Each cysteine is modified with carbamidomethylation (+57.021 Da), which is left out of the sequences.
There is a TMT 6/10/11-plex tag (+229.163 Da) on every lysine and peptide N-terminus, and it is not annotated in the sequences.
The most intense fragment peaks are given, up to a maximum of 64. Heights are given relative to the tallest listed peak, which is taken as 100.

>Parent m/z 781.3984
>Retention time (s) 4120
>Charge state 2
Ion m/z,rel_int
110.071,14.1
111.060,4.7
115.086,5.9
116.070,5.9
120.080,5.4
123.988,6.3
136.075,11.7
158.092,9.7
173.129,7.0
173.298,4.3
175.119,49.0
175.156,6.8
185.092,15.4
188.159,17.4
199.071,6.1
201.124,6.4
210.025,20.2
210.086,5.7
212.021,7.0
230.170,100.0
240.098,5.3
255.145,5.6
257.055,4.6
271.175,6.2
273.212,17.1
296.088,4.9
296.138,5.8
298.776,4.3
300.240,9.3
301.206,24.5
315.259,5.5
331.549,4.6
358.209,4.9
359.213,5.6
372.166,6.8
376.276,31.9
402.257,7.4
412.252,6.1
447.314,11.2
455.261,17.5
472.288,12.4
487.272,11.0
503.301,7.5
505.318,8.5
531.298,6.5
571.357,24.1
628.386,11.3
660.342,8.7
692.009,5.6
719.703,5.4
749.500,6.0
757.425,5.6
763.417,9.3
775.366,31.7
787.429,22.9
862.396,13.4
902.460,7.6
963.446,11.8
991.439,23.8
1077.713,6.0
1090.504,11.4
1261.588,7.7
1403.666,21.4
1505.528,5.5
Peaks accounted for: 158.092: y1-NH3; 173.129: internal-SI-CO; 175.119: y1; 185.092: internal-PS; 201.124: internal-SI; 230.170: intact tag; 271.175: y2-NH3; 273.212: a1; 301.206: b1; 358.209: y3-NH3; 402.257: b2; 455.261: y4-NH3; 472.288: y4; 503.301: a3; 531.298: b3; 571.357: y5; 660.342: b4; 775.366: b5; 787.429: y7; 862.396: b6; 902.460: y8; 963.446: a7; 991.439: b7; 1090.504: b8; 1261.588: y11
Assignment: ATEEDSQ[Deamidated]VPSIR
Confidence in the match: 0.99
Not ruled out: none
Modifications: deamidation on Q7
Monoisotopic mass: 1560.7834 Da
Intensity explained: 58%
Bonds covered: 9 of 11
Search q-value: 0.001
From protein: Polypeptide N-acetylgalactosaminyltransferase 1 (GALNT1, Q10472)
Protein positions: 527-538
Organism: Homo sapiens
Neutral mass: 1560.782 Da

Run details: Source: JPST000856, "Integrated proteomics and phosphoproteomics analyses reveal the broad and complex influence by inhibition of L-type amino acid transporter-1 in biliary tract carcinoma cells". The sample is from Homo sapiens. Cells treated with JPH203 for 1 day; proteins digested, TMT-labelled, phosphopeptides enriched by immobilized metal affinity chromatography (IMAC) or whole proteome analysed; fractionated; LC-MS/MS on Q Exactive with MS2-based TMT quantitation. Recorded for this sample: strain: KKU-100; material: biliary tract cancer cells; extract: whole proteome. Protein digestion was performed with trypsin. The experiment used Q Exactive as its mass spectrometer.